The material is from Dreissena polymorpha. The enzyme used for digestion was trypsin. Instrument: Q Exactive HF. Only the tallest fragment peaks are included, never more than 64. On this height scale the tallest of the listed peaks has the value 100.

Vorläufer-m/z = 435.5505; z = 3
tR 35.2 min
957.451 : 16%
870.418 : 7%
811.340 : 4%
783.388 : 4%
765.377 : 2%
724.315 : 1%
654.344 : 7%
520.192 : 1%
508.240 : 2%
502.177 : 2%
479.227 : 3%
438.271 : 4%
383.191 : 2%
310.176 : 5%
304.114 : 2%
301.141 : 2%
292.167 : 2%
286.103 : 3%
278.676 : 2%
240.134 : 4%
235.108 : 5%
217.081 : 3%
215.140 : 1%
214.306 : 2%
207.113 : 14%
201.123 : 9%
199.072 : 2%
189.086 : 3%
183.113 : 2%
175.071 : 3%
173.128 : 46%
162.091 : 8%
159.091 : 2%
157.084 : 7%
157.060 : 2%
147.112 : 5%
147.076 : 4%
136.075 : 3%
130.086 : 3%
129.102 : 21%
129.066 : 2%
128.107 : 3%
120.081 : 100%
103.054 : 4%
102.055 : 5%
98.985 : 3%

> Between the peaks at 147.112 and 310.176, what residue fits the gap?
The peaks are 163.064 apart, matching tyrosine (Y) with residue mass 163.063.

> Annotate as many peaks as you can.
147.112  y1
310.176  y2
438.271  y3
654.344  y5
783.388  y6
870.418  y7
957.451  y8
479.227  y8++
235.108  b2
129.102  y1-H2O
130.086  y1-NH3
292.167  y2-H2O
147.076  y2-NH3++
765.377  y6-H2O
383.191  y6-H2O++
207.113  a2
157.060  internal SS-H2O
173.128  internal SI-CO
175.071  internal SS
183.113  internal SI-H2O
189.086  internal SE-CO
199.072  internal SE-H2O
201.123  internal SI
217.081  internal SE
286.103  internal SSE-H2O
304.114  internal SSE
508.240  internal SEKY
102.055  imm E
120.081  imm F
136.075  imm Y

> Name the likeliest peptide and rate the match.
FSISSESEKYK, high